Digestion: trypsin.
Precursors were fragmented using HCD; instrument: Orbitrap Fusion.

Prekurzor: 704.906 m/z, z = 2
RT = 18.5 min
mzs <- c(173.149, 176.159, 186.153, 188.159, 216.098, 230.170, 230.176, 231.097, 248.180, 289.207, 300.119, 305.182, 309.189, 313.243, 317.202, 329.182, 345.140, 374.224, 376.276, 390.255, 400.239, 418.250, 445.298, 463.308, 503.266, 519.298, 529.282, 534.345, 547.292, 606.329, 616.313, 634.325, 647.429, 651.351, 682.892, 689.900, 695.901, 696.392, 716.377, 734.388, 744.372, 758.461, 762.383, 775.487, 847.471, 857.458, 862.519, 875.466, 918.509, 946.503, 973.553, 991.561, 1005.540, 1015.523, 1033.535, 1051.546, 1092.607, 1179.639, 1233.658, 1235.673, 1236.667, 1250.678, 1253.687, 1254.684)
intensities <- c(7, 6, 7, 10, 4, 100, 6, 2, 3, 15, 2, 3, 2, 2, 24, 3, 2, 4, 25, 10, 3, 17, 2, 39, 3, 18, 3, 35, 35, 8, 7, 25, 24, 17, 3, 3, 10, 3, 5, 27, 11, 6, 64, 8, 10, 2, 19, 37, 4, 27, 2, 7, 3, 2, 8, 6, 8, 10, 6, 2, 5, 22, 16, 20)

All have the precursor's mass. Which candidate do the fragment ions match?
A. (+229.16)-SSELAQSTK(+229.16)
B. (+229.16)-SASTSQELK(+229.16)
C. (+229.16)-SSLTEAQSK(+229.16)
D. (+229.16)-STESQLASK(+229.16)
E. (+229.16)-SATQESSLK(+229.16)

The answer is D, (+229.16)-STESQLASK(+229.16).

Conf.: secure, 99%
Peak assignments: 376.276 -> y1; 463.308 -> y2; 534.345 -> y3; 647.429 -> y4; 775.487 -> y5; 862.519 -> y6; 991.561 -> y7; 1092.607 -> y8; 317.202 -> b1; 418.250 -> b2; 547.292 -> b3; 634.325 -> b4; 762.383 -> b5; 875.466 -> b6; 946.503 -> b7; 1033.535 -> b8; 445.298 -> y2-H2O; 758.461 -> y5-NH3; 973.553 -> y7-H2O; 400.239 -> b2-H2O; 529.282 -> b3-H2O; 616.313 -> b4-H2O; 744.372 -> b5-H2O; 857.458 -> b6-H2O; 1015.523 -> b8-H2O; 289.207 -> a1; 390.255 -> a2; 519.298 -> a3; 606.329 -> a4; 734.388 -> a5; 847.471 -> a6; 918.509 -> a7; 1005.540 -> a8; 695.901 -> prec-H2O++; 696.392 -> prec-NH3++; 216.098 -> int SQ; 231.097 -> int TE; 329.182 -> int SQL; 345.140 -> int ESQ; 230.170 -> cleaved tag